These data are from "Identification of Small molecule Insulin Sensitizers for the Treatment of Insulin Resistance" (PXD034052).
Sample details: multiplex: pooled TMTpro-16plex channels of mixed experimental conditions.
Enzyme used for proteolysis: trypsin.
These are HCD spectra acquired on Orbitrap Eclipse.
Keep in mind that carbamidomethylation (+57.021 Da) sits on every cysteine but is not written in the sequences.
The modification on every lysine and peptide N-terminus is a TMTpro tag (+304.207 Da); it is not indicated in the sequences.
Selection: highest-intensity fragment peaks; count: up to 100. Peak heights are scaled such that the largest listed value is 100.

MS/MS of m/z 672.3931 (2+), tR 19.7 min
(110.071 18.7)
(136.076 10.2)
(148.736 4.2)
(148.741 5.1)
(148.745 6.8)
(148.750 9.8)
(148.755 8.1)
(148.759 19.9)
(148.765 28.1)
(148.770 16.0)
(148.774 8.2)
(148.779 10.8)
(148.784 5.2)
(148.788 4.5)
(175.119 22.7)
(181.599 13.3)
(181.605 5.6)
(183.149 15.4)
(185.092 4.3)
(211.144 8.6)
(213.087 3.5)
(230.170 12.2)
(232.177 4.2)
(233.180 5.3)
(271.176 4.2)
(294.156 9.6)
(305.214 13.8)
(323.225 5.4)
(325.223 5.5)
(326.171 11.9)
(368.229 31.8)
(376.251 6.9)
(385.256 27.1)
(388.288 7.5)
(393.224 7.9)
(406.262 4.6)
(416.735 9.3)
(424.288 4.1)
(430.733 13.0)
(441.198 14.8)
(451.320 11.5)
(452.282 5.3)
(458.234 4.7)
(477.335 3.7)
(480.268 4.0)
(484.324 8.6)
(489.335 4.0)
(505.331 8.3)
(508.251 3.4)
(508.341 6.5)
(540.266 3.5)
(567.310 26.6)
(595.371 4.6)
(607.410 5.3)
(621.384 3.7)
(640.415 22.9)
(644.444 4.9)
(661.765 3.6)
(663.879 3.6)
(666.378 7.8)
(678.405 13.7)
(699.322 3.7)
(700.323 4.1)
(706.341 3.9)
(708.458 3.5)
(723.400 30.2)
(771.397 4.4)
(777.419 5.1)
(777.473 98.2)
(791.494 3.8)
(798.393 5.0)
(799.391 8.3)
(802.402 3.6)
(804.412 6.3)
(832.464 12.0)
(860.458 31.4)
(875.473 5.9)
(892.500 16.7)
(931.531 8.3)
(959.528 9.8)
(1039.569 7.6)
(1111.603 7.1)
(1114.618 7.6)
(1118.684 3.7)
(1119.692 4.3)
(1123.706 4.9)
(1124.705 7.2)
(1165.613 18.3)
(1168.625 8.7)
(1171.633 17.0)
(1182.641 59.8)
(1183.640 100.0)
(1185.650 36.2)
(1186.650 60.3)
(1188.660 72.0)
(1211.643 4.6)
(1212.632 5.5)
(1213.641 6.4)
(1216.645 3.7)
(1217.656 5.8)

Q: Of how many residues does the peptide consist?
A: 9 residues.

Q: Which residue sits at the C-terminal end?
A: The residue is arginine (R).

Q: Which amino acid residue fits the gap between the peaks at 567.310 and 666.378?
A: The gap comes to 99.068. The residue that fits is valine (V), residue mass 99.068.

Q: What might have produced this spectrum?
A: FDVGHVPIR (confidence 99%)

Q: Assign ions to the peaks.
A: 110.071 immonium H; 175.119 y(1); 271.176 y(2)-NH3; 294.156 internal VGH; 305.214 intact tag; 368.229 y(3)-NH3; 385.256 y(3); 393.224 internal VGHV; 424.288 a(1); 430.733 b(5)++; 452.282 b(1); 480.268 b(6)++; 484.324 y(4); 567.310 b(2); 621.384 y(5); 663.879 prec-NH3++; 666.378 b(3); 678.405 y(6); 723.400 b(4); 777.473 y(7); 832.464 a(5); 860.458 b(5); 875.473 y(8)-NH3; 892.500 y(8); 931.531 a(6); 959.528 b(6)